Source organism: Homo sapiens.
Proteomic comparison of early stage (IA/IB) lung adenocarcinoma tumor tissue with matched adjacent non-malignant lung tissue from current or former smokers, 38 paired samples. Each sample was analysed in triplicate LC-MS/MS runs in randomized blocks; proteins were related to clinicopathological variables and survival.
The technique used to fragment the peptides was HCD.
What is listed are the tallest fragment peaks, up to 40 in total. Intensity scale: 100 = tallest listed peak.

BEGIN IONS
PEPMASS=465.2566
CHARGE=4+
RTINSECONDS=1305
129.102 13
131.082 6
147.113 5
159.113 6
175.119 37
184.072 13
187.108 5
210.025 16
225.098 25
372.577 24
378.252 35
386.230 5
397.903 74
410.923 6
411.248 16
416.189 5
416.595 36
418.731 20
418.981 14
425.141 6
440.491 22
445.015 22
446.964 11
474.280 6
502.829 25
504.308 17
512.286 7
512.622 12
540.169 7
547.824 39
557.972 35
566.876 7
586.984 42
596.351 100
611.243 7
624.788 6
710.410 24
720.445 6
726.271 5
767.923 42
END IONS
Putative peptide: VSHDGDDKKRPVIVHR, 99%
Theoretical neutral mass: 1856.9969 Da
Intensity explained: 53%
Backbone bonds with an ion: 10 of 15
Protein's organism: Homo sapiens
Order not shown by the fragments: G5-D6, K9-R10, P11-I13, V14-H15
Ion assignments: a2 159.113, y1 175.119, b2 187.108, internal SH 225.098, y9 3+ 378.252, y3 411.248, y10 3+ 416.595, y14 4+ 418.731, y14 4+ iso1 418.981, internal HDGD 425.141, y15 4+ 440.491, y8 2+ 502.829, y13 3+ 512.286, y13 3+ iso1 512.622, y14 3+ 557.972, y9 2+ 566.876, y15 3+ 586.984, b6 611.243, y12 2+ 710.410, y6 720.445, b7 726.271, y13 2+ 767.923